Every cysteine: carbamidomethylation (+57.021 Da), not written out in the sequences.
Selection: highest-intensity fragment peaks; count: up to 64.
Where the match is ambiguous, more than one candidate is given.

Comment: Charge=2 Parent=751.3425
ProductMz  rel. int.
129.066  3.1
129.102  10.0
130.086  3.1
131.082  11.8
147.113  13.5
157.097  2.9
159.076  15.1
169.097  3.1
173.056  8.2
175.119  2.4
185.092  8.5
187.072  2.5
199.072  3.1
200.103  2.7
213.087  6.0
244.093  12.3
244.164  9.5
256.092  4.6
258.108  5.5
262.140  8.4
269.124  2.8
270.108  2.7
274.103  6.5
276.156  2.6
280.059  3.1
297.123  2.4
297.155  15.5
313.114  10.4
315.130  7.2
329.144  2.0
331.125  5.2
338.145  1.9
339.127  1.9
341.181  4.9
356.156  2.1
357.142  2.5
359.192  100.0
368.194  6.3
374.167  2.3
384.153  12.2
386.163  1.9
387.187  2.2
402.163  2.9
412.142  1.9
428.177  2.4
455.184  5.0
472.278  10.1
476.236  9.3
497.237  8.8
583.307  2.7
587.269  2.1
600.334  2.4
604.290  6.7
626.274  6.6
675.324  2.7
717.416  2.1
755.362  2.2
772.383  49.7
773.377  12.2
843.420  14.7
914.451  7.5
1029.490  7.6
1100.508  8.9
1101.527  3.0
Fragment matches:
m/z 147.113: y1 +K
m/z 276.156: y2 +E
m/z 476.236: y4 +AE
m/z 604.290: y5 +Q
m/z 675.324: y6 +A
m/z 772.383: y7 +P
m/z 843.420: y8 +A
m/z 914.451: y9 +A
m/z 1029.490: y10 +D
m/z 159.076: b2 +SA
m/z 274.103: b3 +D
m/z 331.125: b4 +G
m/z 402.163: b5 +A
m/z 129.102: y1-H2O
m/z 130.086: y1-NH3
m/z 387.187: y3-H2O
m/z 587.269: y5-NH3
m/z 755.362: y7-NH3
m/z 256.092: b3-H2O
m/z 313.114: b4-H2O
m/z 384.153: b5-H2O
m/z 455.184: b6-H2O
m/z 131.082: a2
m/z 374.167: a5
m/z 129.066: int GA
m/z 169.097: int AP
m/z 173.056: int DG
m/z 187.072: int AD
m/z 200.103: int AQ
m/z 244.093: int ADG
m/z 258.108: int AAD
m/z 297.155: int PAQ
m/z 315.130: int ADGA
m/z 329.144: int QAE
m/z 368.194: int APAQ
m/z 497.237: int PAQAE
m/z 626.274: int PAQAEE
Proposed peptide: SADGAADAAPAQAEEK (99%)
Modifications: none | Molecular formula: C60H96N18O27 | Theoretical neutral mass: 1500.6692 Da | Mass error: +0.8 ppm | Intensity explained: 58% | Backbone bonds with an ion: 13 of 15 | Measured neutral mass: 1500.670 Da | Peptide ends: one end was not made by the enzyme | Residues whose order the peaks leave open: S1-A2, A13-E14

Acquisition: Cleavage enzyme: trypsin. Measured on Q Exactive HF (HCD).